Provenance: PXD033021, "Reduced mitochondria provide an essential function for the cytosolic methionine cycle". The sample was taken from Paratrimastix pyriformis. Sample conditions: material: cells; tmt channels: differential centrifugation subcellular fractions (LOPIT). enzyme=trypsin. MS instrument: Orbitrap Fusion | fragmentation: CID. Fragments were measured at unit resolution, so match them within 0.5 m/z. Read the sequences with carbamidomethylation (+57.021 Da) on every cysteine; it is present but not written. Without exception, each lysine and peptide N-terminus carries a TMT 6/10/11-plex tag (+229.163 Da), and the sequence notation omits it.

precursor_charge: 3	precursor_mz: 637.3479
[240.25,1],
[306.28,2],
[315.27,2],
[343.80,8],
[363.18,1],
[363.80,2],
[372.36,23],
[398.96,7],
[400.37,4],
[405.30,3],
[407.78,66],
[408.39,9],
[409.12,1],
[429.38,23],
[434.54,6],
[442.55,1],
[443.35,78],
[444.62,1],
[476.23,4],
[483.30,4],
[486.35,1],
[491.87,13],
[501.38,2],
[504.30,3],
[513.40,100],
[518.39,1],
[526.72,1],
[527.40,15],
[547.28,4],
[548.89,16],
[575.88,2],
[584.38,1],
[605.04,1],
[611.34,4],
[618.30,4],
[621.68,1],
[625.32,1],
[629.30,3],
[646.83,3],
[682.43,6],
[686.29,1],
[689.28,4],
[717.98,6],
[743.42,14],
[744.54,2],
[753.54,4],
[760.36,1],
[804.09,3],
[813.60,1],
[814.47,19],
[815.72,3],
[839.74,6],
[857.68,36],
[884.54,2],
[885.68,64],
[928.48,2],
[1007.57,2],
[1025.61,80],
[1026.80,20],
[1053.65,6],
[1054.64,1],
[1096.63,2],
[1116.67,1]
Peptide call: GLTQGGAAPAPAAAAATER (confidence 0.99)
Modified residues: only the fixed ones | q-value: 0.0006 | Neutral mass: 1909.022 Da | Order taken from the database: G1-L2, T3-Q4, G5-A7, P11-A12, T17-R19
Peak annotations:
m/z 372.36: a2 or b6 2+
m/z 400.37: b2
m/z 405.30: y3
m/z 407.78: b7 2+
m/z 429.38: y9 2+
m/z 443.35: b8 2+
m/z 476.23: y4
m/z 491.87: b9 2+
m/z 504.30: y11-H2O 2+
m/z 513.40: y11 2+
m/z 527.40: b10 2+
m/z 547.28: y5
m/z 548.89: y12 2+
m/z 618.30: y6
m/z 629.30: b4
m/z 646.83: b13 2+
m/z 682.43: b14 2+
m/z 689.28: y7
m/z 717.98: b15 2+
m/z 743.42: b6 or y8-NH3
m/z 753.54: b16 2+
m/z 814.47: b7
m/z 857.68: y9
m/z 885.68: b8
m/z 928.48: y10
m/z 1007.57: y11-H2O
m/z 1025.61: y11
m/z 1026.80: y11 M+1
m/z 1053.65: b10
m/z 1054.64: b10 M+1